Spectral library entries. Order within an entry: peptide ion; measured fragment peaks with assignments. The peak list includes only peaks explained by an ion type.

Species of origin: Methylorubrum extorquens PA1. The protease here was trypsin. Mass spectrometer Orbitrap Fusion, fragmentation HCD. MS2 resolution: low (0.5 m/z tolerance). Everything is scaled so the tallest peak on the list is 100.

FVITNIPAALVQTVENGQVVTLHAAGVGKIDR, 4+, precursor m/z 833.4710
882.08:100 = y26^3
868.33:92 = y17^2
927.44:74 = b9
688.44:62 = b6
932.48:60 = y18^2
1032.55:56 = y20^2
1023.74:51 = y10
219.07:47 = a2
588.37:45 = y5
247.04:42 = b2
811.33:42 = y16^2
982.15:40 = y19^2
461.36:31 = b4
886.67:28 = y9
685.07:26 = b13^2
1024.55:25 = y10 isotope
1121.64:25 = b11-H2O
910.66:22 = b9-NH3
575.32:22 = b5
589.28:21 = y5 isotope
Confidence in the match: 0.99